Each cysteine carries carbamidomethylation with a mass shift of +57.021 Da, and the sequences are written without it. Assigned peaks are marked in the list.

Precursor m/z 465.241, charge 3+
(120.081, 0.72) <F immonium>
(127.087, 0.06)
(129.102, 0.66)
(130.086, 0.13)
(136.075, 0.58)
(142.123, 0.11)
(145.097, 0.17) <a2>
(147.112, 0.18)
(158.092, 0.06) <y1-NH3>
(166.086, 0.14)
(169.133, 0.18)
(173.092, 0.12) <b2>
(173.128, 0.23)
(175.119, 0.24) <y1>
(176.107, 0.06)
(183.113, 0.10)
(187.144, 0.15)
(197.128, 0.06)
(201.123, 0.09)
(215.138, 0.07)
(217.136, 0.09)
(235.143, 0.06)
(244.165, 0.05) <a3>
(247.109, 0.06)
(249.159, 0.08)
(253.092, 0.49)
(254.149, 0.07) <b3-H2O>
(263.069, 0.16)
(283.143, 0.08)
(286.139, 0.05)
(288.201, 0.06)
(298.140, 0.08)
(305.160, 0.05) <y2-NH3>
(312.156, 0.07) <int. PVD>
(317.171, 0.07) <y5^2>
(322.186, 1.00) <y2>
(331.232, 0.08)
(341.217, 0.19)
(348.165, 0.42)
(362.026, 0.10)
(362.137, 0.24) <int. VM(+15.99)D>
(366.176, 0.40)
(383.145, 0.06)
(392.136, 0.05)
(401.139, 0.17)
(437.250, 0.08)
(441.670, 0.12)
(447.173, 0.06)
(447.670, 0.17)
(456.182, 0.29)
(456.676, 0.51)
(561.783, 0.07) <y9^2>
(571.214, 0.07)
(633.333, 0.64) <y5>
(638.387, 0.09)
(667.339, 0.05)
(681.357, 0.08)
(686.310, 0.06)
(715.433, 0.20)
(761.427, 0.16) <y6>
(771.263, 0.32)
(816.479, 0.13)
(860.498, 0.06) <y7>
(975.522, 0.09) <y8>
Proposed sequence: ATVM(+15.99)DVKPVDFR - confident, 99%
Molecular formula: C61H100N16O19S
Monoisotopic mass: 1392.7071 Da
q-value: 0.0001
From protein: Replication protein A 70 kDa DNA-binding subunit (Rpa1, Q8VEE4)
Protein positions: 598-609
Observed mass: 1392.701 Da

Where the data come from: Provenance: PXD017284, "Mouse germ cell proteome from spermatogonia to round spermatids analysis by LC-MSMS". Taxon: Mus musculus. Experimental condition: material: male germ cells; fraction: fraction 3. The proteins underwent trypsin digestion. MS2 spectra: HCD, acquired on Q Exactive HF.